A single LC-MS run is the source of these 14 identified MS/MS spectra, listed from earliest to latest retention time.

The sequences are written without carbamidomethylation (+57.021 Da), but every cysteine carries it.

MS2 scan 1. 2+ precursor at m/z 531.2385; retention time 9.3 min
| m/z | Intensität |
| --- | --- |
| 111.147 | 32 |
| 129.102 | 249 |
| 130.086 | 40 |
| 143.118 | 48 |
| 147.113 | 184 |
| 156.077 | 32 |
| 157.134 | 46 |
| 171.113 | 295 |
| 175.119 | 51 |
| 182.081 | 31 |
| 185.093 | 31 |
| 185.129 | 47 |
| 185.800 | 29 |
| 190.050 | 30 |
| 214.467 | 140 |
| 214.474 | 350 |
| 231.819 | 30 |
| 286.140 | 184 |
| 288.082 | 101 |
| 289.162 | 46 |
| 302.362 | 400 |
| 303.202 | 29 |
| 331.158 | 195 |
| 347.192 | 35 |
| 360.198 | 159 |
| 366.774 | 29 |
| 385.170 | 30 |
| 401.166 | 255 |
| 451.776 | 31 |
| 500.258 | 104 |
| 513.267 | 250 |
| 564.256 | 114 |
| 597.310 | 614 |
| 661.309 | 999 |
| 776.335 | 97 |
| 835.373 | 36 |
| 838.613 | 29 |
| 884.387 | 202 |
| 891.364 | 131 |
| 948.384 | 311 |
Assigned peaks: 175.119 (y1 +R), 289.162 (y3 +GG), 360.198 (y4 +A), 564.256 (y6 +GM(+15.99)), 661.309 (y7 +P), 331.158 (y7²⁺), 776.335 (y8 +D), 891.364 (y9 +D), 948.384 (y10 +G), 171.113 (b2 +IG), 286.140 (b3 +D), 401.166 (b4 +D), 500.258 (y6-CH4SO), 597.310 (y7-CH4SO), 884.387 (y10-CH4SO), 143.118 (a2), 288.082 (internal GDD)
Proposed sequence: IGDDPGM(+15.99)AGGR (prob. 99%)
Mods: oxidation on M7; Error: +1.6 ppm; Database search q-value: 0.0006

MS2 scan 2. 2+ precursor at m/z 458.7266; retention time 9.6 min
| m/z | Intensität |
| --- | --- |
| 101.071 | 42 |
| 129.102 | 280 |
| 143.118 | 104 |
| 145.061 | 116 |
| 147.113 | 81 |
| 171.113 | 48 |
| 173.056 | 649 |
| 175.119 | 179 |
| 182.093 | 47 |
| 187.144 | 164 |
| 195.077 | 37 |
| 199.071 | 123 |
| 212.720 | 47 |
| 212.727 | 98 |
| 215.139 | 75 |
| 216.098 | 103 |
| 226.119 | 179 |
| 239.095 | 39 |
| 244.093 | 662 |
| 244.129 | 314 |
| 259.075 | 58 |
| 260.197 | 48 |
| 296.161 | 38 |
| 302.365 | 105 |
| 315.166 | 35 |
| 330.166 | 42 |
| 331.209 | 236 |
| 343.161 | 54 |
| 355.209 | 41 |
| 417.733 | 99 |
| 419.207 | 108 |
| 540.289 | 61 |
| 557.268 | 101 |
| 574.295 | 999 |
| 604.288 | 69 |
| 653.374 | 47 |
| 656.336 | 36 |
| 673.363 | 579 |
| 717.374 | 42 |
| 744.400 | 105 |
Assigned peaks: 175.119 (y1 +R), 331.209 (y3 +GV), 574.295 (y5 +NE), 673.363 (y6 +V), 744.400 (y7 +A), 173.056 (b2 +DG), 244.093 (b3 +A), 343.161 (b4 +V), 557.268 (y5-NH3), 656.336 (y6-NH3), 145.061 (a2), 216.098 (a3), 315.166 (a4), 143.118 (internal AV-CO), 171.113 (internal AV)
Proposed sequence: DGAVNEGVR (prob. 99%)
Mods: none; Error: -2.6 ppm; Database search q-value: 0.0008

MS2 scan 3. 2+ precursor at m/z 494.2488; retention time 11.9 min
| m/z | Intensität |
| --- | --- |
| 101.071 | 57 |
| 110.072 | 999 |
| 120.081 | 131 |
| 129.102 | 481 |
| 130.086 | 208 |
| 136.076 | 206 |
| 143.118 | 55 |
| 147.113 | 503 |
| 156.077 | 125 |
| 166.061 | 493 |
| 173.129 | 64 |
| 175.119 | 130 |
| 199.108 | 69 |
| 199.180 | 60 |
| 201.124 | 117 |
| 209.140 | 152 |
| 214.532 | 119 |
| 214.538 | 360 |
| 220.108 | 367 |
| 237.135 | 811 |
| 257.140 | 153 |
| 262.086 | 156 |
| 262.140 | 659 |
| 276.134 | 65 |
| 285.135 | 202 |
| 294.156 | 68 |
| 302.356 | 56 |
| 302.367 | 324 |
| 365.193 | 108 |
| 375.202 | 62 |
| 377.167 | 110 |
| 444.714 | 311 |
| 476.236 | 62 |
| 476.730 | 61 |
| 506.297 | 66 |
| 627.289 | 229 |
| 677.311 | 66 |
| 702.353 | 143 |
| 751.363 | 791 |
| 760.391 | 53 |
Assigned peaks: 147.113 (y1 +K), 262.140 (y2 +D), 377.167 (y3 +D), 476.236 (y4 +V), 751.363 (y7 +GAF), 444.714 (y8²⁺ +H), 237.135 (b2 +VH), 294.156 (b3 +G), 365.193 (b4 +A), 129.102 (y1-H2O), 130.086 (y1-NH3), 677.311 (y6-NH3), 209.140 (a2), 276.134 (internal GAF), 375.202 (internal GAFV), 110.072 (H immonium), 120.081 (F immonium)
Proposed sequence: VHGAFVDDK (prob. 99%)
Mods: none; Error: +0.9 ppm; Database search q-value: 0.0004

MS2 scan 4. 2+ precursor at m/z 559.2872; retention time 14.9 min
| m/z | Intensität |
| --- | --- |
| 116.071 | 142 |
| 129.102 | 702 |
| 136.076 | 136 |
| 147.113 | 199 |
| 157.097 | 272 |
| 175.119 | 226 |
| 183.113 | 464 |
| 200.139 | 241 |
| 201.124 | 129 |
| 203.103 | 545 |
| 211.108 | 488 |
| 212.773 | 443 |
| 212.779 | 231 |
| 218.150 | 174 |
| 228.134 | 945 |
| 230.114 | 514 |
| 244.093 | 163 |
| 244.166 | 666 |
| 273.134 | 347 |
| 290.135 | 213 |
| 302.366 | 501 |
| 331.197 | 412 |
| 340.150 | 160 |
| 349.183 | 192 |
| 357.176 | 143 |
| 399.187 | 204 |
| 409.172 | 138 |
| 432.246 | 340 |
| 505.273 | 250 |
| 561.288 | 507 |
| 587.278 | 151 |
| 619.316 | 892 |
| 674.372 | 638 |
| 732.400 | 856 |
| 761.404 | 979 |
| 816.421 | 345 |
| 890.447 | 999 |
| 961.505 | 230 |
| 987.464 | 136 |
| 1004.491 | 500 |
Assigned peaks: 147.113 (y1 +K), 244.166 (y2 +P), 331.197 (y3 +S), 432.246 (y4 +T), 561.288 (y5 +E), 674.372 (y6 +L), 761.404 (y7 +S), 890.447 (y8 +E), 1004.491 (y9 +N), 228.134 (b2 +LN), 357.176 (b3 +E), 129.102 (y1-H2O), 987.464 (y9-NH3), 211.108 (b2-NH3), 340.150 (b3-NH3), 200.139 (a2), 183.113 (internal SL-H2O), 201.124 (internal SL), 244.093 (internal NE)
Proposed sequence: LNESLETSPK (prob. 90%)
Mods: none; Error: -5.7 ppm; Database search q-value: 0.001; Protein match: Dot/Icm T4SS effector Lem20 (lem20, A0AAN5PHN7)

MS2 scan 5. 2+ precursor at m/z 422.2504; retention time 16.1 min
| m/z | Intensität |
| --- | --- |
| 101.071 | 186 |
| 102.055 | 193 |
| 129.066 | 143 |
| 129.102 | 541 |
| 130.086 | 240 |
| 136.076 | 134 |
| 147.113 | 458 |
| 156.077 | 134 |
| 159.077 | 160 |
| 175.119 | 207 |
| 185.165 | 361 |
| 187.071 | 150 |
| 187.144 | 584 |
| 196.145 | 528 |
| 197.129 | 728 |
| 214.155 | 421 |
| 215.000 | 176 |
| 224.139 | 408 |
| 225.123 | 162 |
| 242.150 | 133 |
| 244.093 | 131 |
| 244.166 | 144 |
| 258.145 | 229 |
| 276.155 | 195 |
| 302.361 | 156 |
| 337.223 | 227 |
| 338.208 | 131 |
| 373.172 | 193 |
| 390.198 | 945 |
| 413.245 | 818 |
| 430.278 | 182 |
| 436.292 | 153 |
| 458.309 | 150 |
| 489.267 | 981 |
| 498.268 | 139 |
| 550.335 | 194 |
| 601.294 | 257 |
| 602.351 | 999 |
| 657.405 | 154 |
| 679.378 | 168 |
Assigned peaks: 147.113 (y1 +K), 276.155 (y2 +E), 390.198 (y3 +N), 489.267 (y4 +V), 602.351 (y5 +L), 242.150 (b2 +QL), 129.102 (y1-H2O), 130.086 (y1-NH3), 258.145 (y2-H2O), 373.172 (y3-NH3), 224.139 (b2-H2O), 225.123 (b2-NH3), 337.223 (b3-H2O), 338.208 (b3-NH3), 436.292 (b4-H2O), 550.335 (b5-H2O), 679.378 (b6-H2O), 101.071 (a1), 214.155 (a2), 413.245 (precursor-H2O²⁺), 244.093 (internal NE), 102.055 (E immonium)
Proposed sequence: QLLVNEK (prob. 99%)
Mods: none; Error: +0.1 ppm; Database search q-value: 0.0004

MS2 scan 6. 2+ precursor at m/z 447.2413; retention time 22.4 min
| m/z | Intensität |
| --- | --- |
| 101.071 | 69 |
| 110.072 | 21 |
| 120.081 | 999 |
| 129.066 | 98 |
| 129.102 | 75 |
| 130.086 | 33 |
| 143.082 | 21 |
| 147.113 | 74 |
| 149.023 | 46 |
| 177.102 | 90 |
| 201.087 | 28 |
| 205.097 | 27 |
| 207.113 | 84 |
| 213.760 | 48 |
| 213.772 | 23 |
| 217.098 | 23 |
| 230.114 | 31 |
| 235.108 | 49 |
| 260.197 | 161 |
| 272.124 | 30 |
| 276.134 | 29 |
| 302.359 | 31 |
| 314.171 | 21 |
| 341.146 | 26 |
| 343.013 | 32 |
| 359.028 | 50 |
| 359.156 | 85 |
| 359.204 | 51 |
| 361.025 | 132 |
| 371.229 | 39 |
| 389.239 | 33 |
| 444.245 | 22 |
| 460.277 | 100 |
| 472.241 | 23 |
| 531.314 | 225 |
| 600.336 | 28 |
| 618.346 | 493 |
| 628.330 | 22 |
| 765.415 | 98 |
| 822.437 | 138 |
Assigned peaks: 147.113 (y1 +K), 260.197 (y2 +L), 389.239 (y3 +E), 460.277 (y4 +A), 531.314 (y5 +A), 618.346 (y6 +S), 765.415 (y7 +F), 822.437 (y8 +G), 129.066 (b2 +AG), 276.134 (b3 +F), 129.102 (y1-H2O), 130.086 (y1-NH3), 371.229 (y3-H2O), 600.336 (y6-H2O), 101.071 (a2), 143.082 (internal AA), 177.102 (internal GF-CO), 201.087 (internal AE), 205.097 (internal GF), 207.113 (internal FS-CO), 217.098 (internal FS-H2O), 230.114 (internal SAA), 235.108 (internal FS), 272.124 (internal AAE), 314.171 (internal AEL), 359.156 (internal SAAE), 120.081 (F immonium)
Proposed sequence: AGFSAAELK (prob. 99%)
Mods: none; Error: +2.9 ppm; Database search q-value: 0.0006

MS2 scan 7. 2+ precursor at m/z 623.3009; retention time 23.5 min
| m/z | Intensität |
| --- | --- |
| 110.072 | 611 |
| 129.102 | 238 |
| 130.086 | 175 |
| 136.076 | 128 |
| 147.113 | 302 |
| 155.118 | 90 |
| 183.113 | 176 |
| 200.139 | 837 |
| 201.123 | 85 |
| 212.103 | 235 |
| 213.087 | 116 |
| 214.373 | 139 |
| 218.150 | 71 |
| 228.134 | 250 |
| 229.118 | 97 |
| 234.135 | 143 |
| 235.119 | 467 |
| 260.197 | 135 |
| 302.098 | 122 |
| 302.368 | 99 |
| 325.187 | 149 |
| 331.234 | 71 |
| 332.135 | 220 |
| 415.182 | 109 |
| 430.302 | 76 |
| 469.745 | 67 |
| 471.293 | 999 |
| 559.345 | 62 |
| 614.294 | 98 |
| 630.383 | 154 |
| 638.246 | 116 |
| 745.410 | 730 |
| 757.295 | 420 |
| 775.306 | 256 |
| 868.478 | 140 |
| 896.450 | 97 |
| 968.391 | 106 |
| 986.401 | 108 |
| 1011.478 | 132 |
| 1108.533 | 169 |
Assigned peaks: 147.113 (y1 +K), 260.197 (y2 +I), 471.293 (y4 +PN), 896.450 (y7 +FYD), 1011.478 (y8 +D), 1108.533 (y9 +P), 235.119 (b2 +HP), 775.306 (b6), 986.401 (b8 +PN), 129.102 (y1-H2O), 130.086 (y1-NH3), 332.135 (b3-H2O), 757.295 (b6-H2O), 968.391 (b8-H2O), 614.294 (precursor-H2O²⁺), 200.139 (internal NI-CO), 212.103 (internal PN), 213.087 (internal PD), 228.134 (internal NI), 325.187 (internal PNI), 638.246 (internal PDFYD), 110.072 (H immonium), 136.076 (Y immonium)
Proposed sequence: HPDFYDPNIK (prob. 99%)
Mods: none; Error: +3.7 ppm; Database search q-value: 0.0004

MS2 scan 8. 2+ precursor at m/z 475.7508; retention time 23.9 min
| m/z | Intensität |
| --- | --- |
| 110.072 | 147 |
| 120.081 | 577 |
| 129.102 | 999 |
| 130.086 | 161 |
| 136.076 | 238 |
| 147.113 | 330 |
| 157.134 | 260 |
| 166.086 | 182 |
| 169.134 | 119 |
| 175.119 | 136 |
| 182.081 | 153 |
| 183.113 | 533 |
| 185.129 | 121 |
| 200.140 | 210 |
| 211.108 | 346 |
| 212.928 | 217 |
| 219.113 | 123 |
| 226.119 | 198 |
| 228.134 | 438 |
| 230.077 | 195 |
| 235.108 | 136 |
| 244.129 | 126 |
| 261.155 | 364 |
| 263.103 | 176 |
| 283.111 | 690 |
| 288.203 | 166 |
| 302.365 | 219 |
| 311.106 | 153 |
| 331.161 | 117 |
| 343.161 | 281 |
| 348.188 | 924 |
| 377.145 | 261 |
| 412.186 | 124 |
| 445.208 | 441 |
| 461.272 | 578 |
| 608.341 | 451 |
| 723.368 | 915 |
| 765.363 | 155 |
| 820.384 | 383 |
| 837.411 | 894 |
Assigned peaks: 147.113 (y1 +K), 261.155 (y2 +N), 348.188 (y3 +S), 461.272 (y4 +L), 608.341 (y5 +F), 723.368 (y6 +D), 837.411 (y7 +N), 228.134 (b2 +LN), 343.161 (b3 +D), 129.102 (y1-H2O), 130.086 (y1-NH3), 244.129 (y2-NH3), 331.161 (y3-NH3), 820.384 (y7-NH3), 211.108 (b2-NH3), 200.140 (a2), 230.077 (internal ND), 235.108 (internal DF-CO), 263.103 (internal DF), 377.145 (internal NDF), 120.081 (F immonium)
Proposed sequence: LNDFLSNK (prob. 99%)
Mods: none; Error: +0.2 ppm; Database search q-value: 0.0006

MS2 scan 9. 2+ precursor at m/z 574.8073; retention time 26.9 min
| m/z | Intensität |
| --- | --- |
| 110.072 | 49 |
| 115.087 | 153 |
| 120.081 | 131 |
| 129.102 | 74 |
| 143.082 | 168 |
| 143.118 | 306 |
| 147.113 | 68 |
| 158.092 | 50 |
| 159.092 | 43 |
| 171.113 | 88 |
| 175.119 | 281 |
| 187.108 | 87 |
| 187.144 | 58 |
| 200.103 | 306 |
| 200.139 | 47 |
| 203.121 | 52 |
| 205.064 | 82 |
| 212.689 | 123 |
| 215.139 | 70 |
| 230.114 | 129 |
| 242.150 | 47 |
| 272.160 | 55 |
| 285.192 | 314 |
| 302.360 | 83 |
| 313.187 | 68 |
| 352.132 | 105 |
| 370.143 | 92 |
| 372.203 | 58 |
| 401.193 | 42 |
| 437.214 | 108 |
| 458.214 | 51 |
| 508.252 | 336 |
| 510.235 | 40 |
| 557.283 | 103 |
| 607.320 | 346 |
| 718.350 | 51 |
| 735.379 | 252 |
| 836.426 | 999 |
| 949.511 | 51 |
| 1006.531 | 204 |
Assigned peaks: 175.119 (y1 +R), 437.214 (y3 +FD), 508.252 (y4 +A), 607.320 (y5 +V), 735.379 (y6 +Q), 836.426 (y7 +T), 949.511 (y8 +I), 1006.531 (y9 +G), 143.082 (b2 +AA), 200.103 (b3 +G), 313.187 (b4 +I), 158.092 (y1-NH3), 718.350 (y6-NH3), 115.087 (a2), 285.192 (a4), 143.118 (internal GI-CO), 171.113 (internal GI), 187.144 (internal IT-CO), 215.139 (internal IT), 230.114 (internal TQ), 242.150 (internal AGI), 272.160 (internal GIT), 120.081 (F immonium)
Proposed sequence: AAGITQVAFDR (prob. 99%)
Mods: none; Error: +1.3 ppm; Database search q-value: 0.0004; Protein match: Large ribosomal subunit protein uL18 (rplR, Q5ZYM7)

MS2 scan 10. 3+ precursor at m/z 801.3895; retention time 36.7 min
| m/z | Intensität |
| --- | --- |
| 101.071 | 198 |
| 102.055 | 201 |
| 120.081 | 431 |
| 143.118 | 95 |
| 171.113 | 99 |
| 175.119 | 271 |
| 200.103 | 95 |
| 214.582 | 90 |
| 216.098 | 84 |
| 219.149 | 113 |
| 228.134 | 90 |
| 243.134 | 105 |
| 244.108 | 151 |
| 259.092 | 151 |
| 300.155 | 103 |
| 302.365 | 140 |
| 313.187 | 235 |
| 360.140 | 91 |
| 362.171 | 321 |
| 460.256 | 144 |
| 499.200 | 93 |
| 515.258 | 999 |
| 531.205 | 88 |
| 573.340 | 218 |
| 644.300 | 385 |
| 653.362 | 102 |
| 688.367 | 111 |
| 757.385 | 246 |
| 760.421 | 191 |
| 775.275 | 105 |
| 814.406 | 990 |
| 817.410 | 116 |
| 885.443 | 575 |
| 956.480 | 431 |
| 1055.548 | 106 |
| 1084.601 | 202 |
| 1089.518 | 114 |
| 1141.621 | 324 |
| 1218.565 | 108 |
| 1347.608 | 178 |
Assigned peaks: 175.119 (y1 +R), 515.258 (y4 +PQD), 644.300 (y5 +E), 757.385 (y6 +L), 814.406 (y7 +G), 885.443 (y8 +A), 956.480 (y9 +A), 1055.548 (y10 +V), 313.187 (b3 +IAQ), 460.256 (b4 +F), 573.340 (b5 +L), 688.367 (b6 +D), 817.410 (b7 +E), 1089.518 (b10 +SGQ), 1218.565 (b11 +E), 1347.608 (b12 +E), 143.118 (internal VA-CO), 171.113 (internal VA), 200.103 (internal AQ), 243.134 (internal LE), 259.092 (internal EE), 300.155 (internal EVA), 101.071 (Q immonium), 102.055 (E immonium), 120.081 (F immonium)
Proposed sequence: IAQFLDESGQEEVAAGLEPQDR (prob. 99%)
Mods: none; Error: +2.9 ppm; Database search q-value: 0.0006; Protein match: Acetyl-coenzyme A carboxylase carboxyl transferase subunit beta (accD, A0A129BID4)

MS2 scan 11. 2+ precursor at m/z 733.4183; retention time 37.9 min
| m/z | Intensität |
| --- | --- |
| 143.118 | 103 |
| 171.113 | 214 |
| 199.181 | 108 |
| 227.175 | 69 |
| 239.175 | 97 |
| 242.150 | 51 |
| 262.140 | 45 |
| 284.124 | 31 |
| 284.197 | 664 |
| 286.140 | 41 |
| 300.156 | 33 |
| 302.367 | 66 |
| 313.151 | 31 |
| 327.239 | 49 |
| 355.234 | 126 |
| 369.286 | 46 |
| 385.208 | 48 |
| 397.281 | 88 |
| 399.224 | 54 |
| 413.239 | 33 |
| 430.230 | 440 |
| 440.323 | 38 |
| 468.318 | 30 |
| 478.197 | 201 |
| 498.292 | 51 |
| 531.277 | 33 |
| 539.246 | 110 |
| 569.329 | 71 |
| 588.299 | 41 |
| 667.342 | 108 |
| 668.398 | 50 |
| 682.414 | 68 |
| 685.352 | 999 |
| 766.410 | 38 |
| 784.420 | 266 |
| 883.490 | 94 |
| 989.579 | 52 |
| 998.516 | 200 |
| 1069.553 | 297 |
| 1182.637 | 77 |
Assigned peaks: 262.140 (y2 +DK), 430.230 (y4 +PA), 531.277 (y5 +T), 588.299 (y6 +G), 685.352 (y7 +P), 784.420 (y8 +V), 883.490 (y9 +V), 998.516 (y10 +D), 1069.553 (y11 +A), 1182.637 (y12 +I), 171.113 (b2 +GI), 284.197 (b3 +L), 397.281 (b4 +I), 468.318 (b5 +A), 682.414 (b7 +DV), 667.342 (y7-H2O), 766.410 (y8-H2O), 143.118 (a2), 369.286 (a4), 440.323 (a5), 199.181 (internal IL-CO), 227.175 (internal IL), 284.124 (internal PAD), 286.140 (internal ADV), 300.156 (internal IAD), 385.208 (internal ADVV), 399.224 (internal IADV), 413.239 (internal LIAD), 539.246 (internal PGTPAD)
Proposed sequence: GILIADVVPGTPADK (prob. 99%)
Mods: none; Error: +2.2 ppm; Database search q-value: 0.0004

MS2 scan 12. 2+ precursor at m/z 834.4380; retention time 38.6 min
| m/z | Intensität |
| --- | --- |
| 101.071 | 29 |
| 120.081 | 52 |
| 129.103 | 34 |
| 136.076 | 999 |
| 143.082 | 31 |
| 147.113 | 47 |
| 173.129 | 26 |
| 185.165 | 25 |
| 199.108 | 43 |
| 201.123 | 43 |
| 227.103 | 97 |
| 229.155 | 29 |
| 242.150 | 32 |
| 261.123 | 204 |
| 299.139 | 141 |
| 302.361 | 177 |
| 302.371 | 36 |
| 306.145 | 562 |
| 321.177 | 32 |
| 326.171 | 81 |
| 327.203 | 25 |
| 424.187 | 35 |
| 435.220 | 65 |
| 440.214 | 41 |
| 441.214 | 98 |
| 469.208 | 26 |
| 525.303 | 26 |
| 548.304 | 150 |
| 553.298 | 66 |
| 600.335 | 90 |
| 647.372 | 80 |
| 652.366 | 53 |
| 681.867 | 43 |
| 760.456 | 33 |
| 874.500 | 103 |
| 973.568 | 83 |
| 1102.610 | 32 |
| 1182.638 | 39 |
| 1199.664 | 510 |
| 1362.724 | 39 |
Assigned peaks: 147.113 (y1 +K), 321.177 (y3 +SS), 435.220 (y4 +N), 548.304 (y5 +L), 647.372 (y6 +V), 760.456 (y7 +L), 874.500 (y8 +N), 973.568 (y9 +V), 1102.610 (y10 +E), 1199.664 (y11 +P), 600.335 (y11²⁺), 1362.724 (y12 +Y), 681.867 (y12²⁺), 143.082 (b2 +AA), 306.145 (b3 +Y), 469.208 (b4 +Y), 129.103 (y1-H2O), 1182.638 (y11-NH3), 441.214 (a4), 199.108 (internal PE-CO), 227.103 (internal PE), 261.123 (internal YP), 326.171 (internal PEV), 327.203 (internal VNL), 424.187 (internal YYP), 440.214 (internal PEVN), 553.298 (internal PEVNL), 652.366 (internal PEVNLV), 136.076 (Y immonium)
Proposed sequence: AAYYPEVNLVLNSSK (prob. 99%)
Mods: none; Error: +2.9 ppm; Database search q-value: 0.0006

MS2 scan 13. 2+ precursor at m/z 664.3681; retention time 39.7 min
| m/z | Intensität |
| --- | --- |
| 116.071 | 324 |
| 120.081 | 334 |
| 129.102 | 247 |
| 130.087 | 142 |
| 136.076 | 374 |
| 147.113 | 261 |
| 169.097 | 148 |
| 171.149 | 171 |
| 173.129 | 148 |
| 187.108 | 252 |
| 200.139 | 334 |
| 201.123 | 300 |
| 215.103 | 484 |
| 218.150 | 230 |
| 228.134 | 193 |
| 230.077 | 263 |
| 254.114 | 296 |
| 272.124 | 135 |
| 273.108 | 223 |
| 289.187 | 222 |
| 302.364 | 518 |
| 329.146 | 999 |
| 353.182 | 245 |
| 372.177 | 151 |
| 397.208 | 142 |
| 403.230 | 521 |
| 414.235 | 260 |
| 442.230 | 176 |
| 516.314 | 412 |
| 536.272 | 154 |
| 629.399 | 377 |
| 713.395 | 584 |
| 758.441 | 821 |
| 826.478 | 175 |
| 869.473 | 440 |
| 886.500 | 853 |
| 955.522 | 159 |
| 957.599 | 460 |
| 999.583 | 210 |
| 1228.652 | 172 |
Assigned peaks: 147.113 (y1 +K), 218.150 (y2 +A), 289.187 (y3 +A), 403.230 (y4 +N), 516.314 (y5 +I), 629.399 (y6 +L), 758.441 (y7 +E), 886.500 (y8 +Q), 999.583 (y9 +L), 1228.652 (y11 +DN), 215.103 (b2 +VD), 329.146 (b3 +N), 442.230 (b4 +L), 129.102 (y1-H2O), 130.087 (y1-NH3), 200.139 (y2-H2O), 201.123 (y2-NH3), 869.473 (y8-NH3), 187.108 (a2), 414.235 (a4), 228.134 (internal NL), 230.077 (internal DN)
Proposed sequence: VDNLQELINAAK (prob. 99%)
Mods: none; Error: +5.5 ppm; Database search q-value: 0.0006

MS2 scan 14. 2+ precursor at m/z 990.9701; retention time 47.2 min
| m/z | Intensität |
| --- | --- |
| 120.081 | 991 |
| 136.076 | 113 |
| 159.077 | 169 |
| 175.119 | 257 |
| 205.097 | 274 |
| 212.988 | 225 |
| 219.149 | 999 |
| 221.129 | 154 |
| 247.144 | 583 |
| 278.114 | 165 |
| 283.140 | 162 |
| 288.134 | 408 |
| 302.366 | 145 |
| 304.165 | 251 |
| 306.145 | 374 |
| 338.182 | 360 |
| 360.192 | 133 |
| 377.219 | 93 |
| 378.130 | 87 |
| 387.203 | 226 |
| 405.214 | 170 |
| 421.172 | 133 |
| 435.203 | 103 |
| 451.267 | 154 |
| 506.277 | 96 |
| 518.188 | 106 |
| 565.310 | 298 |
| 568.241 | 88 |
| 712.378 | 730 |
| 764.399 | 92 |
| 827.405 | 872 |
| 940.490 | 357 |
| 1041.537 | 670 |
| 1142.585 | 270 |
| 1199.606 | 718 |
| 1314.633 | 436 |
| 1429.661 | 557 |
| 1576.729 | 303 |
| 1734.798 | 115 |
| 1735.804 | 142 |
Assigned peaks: 175.119 (y1 +R), 338.182 (y2 +Y), 451.267 (y3 +I), 565.310 (y4 +N), 712.378 (y5 +F), 827.405 (y6 +D), 940.490 (y7 +I), 1041.537 (y8 +T), 1142.585 (y9 +T), 1199.606 (y10 +G), 1314.633 (y11 +D), 1429.661 (y12 +D), 1576.729 (y13 +F), 1734.798 (y15 +GT), 247.144 (b2 +VF), 304.165 (b3 +G), 405.214 (b4 +T), 387.203 (b4-H2O), 219.149 (a2), 377.219 (a4), 159.077 (internal GT), 205.097 (internal FG), 288.134 (internal FGT-H2O), 306.145 (internal FGT), 378.130 (internal FDD), 421.172 (internal GTFD), 120.081 (F immonium), 136.076 (Y immonium), 1735.804 (y15 M+1)
Proposed sequence: VFGTFDDGTTIDFNIYR (prob. 99%)
Mods: none; Error: -0.4 ppm; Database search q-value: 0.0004; Protein match: VirK protein (C3928_04335, A0A0C9PG21)

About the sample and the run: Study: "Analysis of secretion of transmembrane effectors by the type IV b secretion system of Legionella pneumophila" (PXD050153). The sample originates from Legionella pneumophila. The study asks how transmembrane-domain effectors of Legionella pneumophila are secreted by the type IVb (Dot/Icm) secretion system. Bacterial crude membranes were separated on a sucrose density gradient into 12 fractions, and fractions were analysed by in-gel digestion and LC-MS/MS to profile effector localisation. Some inner membrane samples were urea-extracted before analysis. The proteins were cleaved with trypsin. Data were collected with HCD fragmentation on Q Exactive.